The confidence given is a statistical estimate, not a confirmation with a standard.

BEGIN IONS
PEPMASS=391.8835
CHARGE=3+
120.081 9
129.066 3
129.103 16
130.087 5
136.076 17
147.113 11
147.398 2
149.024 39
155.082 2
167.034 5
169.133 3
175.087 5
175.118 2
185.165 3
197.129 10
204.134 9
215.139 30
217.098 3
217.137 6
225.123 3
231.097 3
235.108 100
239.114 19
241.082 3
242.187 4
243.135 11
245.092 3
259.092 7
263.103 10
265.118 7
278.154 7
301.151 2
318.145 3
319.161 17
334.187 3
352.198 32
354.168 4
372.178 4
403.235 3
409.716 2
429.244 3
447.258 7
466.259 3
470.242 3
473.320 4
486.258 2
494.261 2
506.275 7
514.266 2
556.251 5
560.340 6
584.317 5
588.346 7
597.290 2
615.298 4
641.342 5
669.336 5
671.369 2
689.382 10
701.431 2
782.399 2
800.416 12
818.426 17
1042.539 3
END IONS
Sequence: EEIIVKEDAK (very likely)
Elemental formula: C51H88N12O19
Calculated mass: 1172.6289 Da
Precursor error: -0.2 ppm
Matched intensity: 14%
Cleavages seen: 5 of 9
Neutral mass: 1172.629 Da
Peak labels: 129.10 [y1-H2O]; 147.11 [y1]; 689.38 [y6]; 259.09 [b2]; 584.32 [b5]; 130.09 [y1-NH3]; 354.17 [b3-H2O]; 372.18 [b3]; 241.08 [b2-H2O]; 231.10 [a2]; 470.24 [b8-NH3++]; 671.37 [y6-H2O]; 514.27 [b9++]

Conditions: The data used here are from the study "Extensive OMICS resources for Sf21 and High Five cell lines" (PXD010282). The study covers Spodoptera frugiperda and Trichoplusia ni. Sample conditions: strain: High Five; material: cells; extract: tryptic peptides, high pH reversed-phase prefractionated; method: MaxQuant Andromeda peak list, HCD FTMS. Protease used: trypsin. Charge deconvolution was applied to those fragments whose charge was readable.